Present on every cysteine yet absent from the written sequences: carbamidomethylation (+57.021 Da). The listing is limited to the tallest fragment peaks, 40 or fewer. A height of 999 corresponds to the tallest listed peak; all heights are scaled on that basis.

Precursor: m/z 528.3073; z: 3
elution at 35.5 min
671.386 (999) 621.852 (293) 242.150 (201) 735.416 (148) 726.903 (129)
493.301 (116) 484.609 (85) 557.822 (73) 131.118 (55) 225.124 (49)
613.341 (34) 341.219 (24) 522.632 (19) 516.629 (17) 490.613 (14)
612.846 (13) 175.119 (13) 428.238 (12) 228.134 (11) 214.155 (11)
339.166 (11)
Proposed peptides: {"IQVQEPFTRPVLR": 0.99}
Molecular formula: C72H119N21O19
Precursor error: +0.6 ppm
Explained intensity: 92%
Bond coverage: 6 of 12
Fragment annotation: 175.119 y1, 214.155 a2, 225.124 b2-NH3, 228.134 internal-QV, 242.150 b2, 341.219 b3, 490.613 y12+++, 493.301 y8++, 522.632 p-NH3+++, 557.822 y9++, 612.846 y10-H2O++, 613.341 y10-NH3++, 621.852 y10++, 671.386 y11++, 726.903 y12-NH3++, 735.416 y12++

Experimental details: Dissociation method: HCD. Sample: chemically synthesised peptides.